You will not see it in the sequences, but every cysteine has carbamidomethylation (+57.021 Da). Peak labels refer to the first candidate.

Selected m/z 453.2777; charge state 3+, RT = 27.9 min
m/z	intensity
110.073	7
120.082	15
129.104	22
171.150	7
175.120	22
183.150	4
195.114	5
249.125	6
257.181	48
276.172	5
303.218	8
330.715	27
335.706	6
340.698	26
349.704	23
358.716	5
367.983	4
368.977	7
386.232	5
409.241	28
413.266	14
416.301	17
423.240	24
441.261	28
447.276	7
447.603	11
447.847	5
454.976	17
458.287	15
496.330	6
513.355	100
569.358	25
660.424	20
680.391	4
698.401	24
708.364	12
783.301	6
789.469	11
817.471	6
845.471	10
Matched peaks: y1 175.120, y2 303.218, y3 416.301, y4 513.355, y4(2+) 257.181, y5 660.424, y5(2+) 330.715, y6 789.469, b4 441.261, b5 569.358, b6 698.401, b6(2+) 349.704, b7 845.471, b7(2+) 423.240, y4-NH3 496.330, y6-H2O(2+) 386.232, b6-H2O 680.391, b6-H2O(2+) 340.698, a4 413.266, a7 817.471, parent-H2O(3+) 447.276, parent-NH3(3+) 447.603, immonium F 120.082
Top hit: NRGLKEFPIKR
Certainty: 99%
Mods: none
Chemical formula: C61H104N20O15
Theoretical neutral mass: 1356.7990 Da
Error: +9.0 ppm
Cleavages seen: 7 of 10
Order not shown by the fragments: N1-L4

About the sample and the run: The biological material was derived from Homo sapiens. Proteins were proteolysed with trypsin. Precursor fragmentation: HCD.